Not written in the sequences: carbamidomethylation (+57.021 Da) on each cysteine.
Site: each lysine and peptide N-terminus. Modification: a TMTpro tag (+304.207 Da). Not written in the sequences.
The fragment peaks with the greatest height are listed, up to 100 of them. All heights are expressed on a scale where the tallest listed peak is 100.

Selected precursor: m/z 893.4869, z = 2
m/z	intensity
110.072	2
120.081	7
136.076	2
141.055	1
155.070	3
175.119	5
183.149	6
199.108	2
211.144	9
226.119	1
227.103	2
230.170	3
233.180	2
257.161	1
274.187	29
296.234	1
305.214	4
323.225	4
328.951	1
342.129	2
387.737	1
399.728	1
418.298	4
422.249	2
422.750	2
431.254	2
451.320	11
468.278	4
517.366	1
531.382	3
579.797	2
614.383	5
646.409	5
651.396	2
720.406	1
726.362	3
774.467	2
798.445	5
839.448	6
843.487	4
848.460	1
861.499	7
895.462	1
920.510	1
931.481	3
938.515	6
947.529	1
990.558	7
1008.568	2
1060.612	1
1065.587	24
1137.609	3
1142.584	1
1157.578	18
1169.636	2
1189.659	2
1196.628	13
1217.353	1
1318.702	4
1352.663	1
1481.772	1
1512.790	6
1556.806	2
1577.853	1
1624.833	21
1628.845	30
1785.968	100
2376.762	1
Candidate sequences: {"YEELVQALFDVR": 0.99}
PTMs: only the fixed ones; Formula: C76[13C]7H129N17[15N]2O24; Error: -2.3 ppm; Bond coverage: 9 of 11; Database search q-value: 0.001; From protein: Carboxypeptidase E (CPN1, A0A9F2NQ67); Taxon: Python bivittatus; Measured neutral mass: 1784.959 Da
Marked peaks: 120.081 imm(F), 136.076 imm(Y), 175.119 y1, 257.161 y2-NH3, 274.187 y2, 305.214 whole tag, 468.278 b1, 720.406 y6, 726.362 b3, 839.448 b4, 848.460 y7, 920.510 b5-H2O, 938.515 b5, 947.529 y8, 1060.612 y9, 1137.609 b7, 1189.659 y10, 1318.702 y11, 1512.790 b10, 1785.968 p

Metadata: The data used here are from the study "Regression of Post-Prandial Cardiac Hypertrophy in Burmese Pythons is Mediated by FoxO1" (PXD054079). The sample was taken from Python bivittatus. Sample details: material: heart ventricle tissue; mixed: pooled feeding timepoints (TMT multiplex). Proteolytic enzyme: trypsin. Analysis was carried out on Q Exactive HF-X. The software merged each recognised isotope cluster into one peak at charge 1.